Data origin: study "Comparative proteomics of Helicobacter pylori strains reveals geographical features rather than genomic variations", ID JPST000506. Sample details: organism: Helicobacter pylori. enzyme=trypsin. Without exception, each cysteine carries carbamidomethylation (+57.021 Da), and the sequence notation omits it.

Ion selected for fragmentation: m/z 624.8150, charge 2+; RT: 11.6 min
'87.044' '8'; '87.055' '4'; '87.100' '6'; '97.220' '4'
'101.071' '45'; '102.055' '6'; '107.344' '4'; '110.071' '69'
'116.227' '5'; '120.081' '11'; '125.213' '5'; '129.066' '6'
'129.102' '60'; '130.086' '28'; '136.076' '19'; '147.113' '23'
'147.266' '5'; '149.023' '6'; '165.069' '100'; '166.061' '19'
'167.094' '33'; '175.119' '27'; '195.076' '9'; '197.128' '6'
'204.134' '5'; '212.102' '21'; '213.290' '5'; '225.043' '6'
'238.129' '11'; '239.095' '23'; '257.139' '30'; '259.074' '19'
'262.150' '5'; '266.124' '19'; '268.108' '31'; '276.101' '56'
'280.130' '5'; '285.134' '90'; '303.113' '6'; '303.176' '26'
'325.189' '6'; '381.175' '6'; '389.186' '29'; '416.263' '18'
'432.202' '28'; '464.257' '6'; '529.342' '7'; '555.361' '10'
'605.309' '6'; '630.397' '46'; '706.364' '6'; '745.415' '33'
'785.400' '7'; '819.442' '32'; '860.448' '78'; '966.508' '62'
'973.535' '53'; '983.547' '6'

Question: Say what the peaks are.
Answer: y1 = 175.119 | y2 = 303.176 | y3 = 416.263 | y4 = 529.342 | y5 = 630.397 | y6 = 745.415 | y7 = 860.448 | y8 = 973.535 | b2 = 276.101 | b3 = 389.186 | b2-64 = 212.102 | b2-17 = 259.074 | b3-64 = 325.189 | imm(Q) = 101.071

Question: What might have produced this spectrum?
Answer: {"M[+15.9949]QIDDTLLQR": 0.99}